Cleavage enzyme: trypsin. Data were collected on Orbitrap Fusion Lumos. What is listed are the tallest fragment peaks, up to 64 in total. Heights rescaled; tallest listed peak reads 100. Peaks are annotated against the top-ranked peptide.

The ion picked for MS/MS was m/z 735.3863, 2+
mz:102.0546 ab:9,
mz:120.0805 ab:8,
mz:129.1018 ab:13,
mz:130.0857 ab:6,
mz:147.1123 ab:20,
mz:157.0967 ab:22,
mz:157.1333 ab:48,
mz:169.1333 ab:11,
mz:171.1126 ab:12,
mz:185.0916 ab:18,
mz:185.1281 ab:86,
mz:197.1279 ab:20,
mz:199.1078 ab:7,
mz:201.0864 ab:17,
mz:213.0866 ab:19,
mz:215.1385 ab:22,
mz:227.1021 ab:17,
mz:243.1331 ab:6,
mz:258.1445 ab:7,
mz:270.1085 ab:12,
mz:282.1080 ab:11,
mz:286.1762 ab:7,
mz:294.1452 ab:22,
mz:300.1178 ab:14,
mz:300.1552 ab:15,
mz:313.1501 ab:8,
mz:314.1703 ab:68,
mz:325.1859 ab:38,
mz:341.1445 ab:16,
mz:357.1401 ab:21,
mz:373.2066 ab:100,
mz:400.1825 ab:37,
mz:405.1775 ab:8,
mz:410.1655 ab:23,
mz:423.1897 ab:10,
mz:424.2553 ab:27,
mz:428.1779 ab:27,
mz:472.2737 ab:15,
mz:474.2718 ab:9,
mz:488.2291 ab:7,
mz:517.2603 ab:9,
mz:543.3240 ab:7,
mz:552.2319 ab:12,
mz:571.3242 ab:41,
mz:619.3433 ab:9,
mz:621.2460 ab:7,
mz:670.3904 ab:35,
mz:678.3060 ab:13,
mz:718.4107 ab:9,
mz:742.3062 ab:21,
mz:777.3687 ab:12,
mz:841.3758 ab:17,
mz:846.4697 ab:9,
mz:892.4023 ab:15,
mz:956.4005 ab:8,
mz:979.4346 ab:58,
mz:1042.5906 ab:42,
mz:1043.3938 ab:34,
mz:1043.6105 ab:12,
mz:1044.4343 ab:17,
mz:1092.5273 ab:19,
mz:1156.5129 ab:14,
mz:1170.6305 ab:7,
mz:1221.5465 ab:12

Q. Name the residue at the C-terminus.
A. Lysine, i.e. K.

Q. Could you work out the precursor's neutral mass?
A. Multiplying (m/z − 1.00728) by 2 gives a neutral mass of 1468.758 Da.

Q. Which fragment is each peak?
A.
102.0546: E immonium
120.0805: F immonium
129.1018: y1-18
130.0857: y1-17
147.1123: y1
157.0967: a2
185.0916: b2
258.1445: y2-18
270.1085: int. PDG
282.1080: b3-18
300.1178: b3
325.1859: int. PVQ
341.1445: int. PDGA
357.1401: b4
373.2066: y3
400.1825: a5
410.1655: b5-18
424.2553: int. PVQV
428.1779: b5
472.2737: y4
474.2718: int. VQVF
571.3242: int. PVQVF
619.3433: y5
670.3904: int. PVQVFV
718.4107: y6
846.4697: y7
1042.5906: y9

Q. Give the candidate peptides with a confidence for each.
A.
1. SPDGAPVQVFVPEK, confident, 99%

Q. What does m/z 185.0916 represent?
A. The peak at m/z 185.0916 is b2: the first 2 residues (SP), charge 1+.

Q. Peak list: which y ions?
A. y1, y3, y4, y5, y6, y7 and y9.

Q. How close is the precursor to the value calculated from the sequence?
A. Calculated m/z: 735.3854; error: +1.3 ppm.